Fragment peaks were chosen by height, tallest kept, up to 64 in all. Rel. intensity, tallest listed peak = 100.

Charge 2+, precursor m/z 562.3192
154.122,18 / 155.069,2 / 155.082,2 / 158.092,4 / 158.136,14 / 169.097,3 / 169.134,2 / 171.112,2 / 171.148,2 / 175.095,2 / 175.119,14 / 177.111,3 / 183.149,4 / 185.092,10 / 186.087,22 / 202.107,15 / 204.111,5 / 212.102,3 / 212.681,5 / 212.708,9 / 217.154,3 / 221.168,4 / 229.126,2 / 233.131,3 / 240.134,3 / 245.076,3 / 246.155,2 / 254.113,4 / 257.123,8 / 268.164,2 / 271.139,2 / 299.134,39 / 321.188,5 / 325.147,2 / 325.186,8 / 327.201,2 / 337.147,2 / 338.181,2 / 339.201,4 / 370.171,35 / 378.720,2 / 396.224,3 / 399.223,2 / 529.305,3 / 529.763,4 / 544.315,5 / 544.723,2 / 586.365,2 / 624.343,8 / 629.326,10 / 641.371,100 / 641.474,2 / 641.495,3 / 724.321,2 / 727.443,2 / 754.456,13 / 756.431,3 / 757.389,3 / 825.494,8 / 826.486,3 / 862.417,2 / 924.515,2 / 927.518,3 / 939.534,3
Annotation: 155.082 = PG internal, 158.092 = y1-NH3, 171.112 = GL internal, 175.119 = y1, 185.092 = b2, 186.087 = AN internal, 229.126 = y2-NH3, 246.155 = y2, 257.123 = ANA internal, 268.164 = LPG internal, 271.139 = a3, 299.134 = b3, 321.188 = y6++, 339.201 = ALPG internal, 370.171 = b4, 396.224 = NALP internal, 544.315 = y5, 624.343 = y6-NH3, 641.371 = y6, 754.456 = y7, 825.494 = y8, 939.534 = y9
Peptide call: [Acetyl]-AANALPGLQAR
Confidence: 99%
Modified residues: acetylation on the N-terminus; Formula: C48H82N16O15; Mass error: +8.3 ppm; Share of listed intensity explained: 63%; Cleavages seen: 7 of 10; Measured neutral mass: 1122.624 Da

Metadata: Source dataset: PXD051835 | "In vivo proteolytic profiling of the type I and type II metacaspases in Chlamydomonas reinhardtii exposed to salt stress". The sample analysed here came from Chlamydomonas reinhardtii. Experimental condition: material: cells; extract: N-terminal peptides enriched by strong cation exchange; mix: wild type (light label) and metacaspase mutant (heavy label). Digestion: trypsin. Mass spectrometer: Q Exactive HF. Fragmentation method: HCD.